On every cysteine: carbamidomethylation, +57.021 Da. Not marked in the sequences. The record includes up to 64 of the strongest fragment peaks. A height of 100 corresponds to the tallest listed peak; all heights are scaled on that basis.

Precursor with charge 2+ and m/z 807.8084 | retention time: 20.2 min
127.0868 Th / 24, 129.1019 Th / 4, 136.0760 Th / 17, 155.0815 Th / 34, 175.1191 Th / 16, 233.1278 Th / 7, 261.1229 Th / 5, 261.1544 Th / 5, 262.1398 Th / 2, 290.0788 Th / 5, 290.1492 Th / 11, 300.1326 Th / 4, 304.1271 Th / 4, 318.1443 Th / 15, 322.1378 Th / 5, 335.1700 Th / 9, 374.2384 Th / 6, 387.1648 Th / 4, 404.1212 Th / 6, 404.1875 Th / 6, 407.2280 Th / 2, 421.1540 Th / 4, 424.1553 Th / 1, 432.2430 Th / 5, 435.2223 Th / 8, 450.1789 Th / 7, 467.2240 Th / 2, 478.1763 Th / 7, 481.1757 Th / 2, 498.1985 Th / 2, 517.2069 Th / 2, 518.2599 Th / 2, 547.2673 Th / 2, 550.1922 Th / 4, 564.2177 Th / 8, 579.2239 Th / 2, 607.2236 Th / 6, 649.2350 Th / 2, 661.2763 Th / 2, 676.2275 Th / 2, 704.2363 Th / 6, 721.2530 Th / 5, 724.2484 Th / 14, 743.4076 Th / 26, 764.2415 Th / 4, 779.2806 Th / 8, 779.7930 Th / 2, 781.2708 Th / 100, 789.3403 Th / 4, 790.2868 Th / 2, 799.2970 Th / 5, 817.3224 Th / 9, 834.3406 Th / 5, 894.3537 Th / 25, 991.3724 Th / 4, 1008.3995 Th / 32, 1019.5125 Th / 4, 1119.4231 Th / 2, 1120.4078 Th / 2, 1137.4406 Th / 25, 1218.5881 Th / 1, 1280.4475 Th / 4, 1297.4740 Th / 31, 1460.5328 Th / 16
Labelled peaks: 127.0868 (a2); 136.0760 (imm Y); 155.0815 (b2); 175.1191 (y1); 233.1278 (internal-PY-CO); 261.1229 (internal-PY); 290.0788 (internal-CE); 290.1492 (y2); 300.1326 (b3-H2O); 318.1443 (b3); 387.1648 (y3-NH3); 404.1212 (internal-CEN); 404.1875 (y3); 421.1540 (internal-PYC); 450.1789 (a4); 478.1763 (b4); 517.2069 (internal-CENI); 550.1922 (internal-PYCE); 564.2177 (y4); 579.2239 (a5); 607.2236 (b5); 649.2350 (y10++); 704.2363 (b6-NH3); 721.2530 (b6); 724.2484 (y5); 764.2415 (y6-NH3); 781.2708 (y6); 799.2970 (precursor-NH3++); 817.3224 (b7-NH3); 834.3406 (b7); 894.3537 (y7); 991.3724 (y8-NH3); 1008.3995 (y8); 1119.4231 (y9-H2O); 1120.4078 (y9-NH3); 1137.4406 (y9); 1280.4475 (y10-NH3); 1297.4740 (y10); 1460.5328 (y11)
Proposed peptide: GPYCENIGCCNDR
Estimated confidence: firm, 99%
PTMs: only the fixed ones; Elemental formula: C62H95N21O24S3; Calculated mass: 1613.6021 Da; Precursor mass error: +0.1 ppm; Backbone bonds with an ion: 11 of 12; Protein match: SMB domain-containing protein (PSYICH_LOCUS1891, A0A9P0CIX3); Precursor neutral mass: 1613.602 Da

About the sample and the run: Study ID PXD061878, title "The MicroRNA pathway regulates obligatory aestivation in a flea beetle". Derived from Psylliodes chrysocephalus. Recorded for this sample: material: whole body, adult females (pool of 4). The digestion used trypsin. Instrument: Q Exactive; fragmentation: HCD.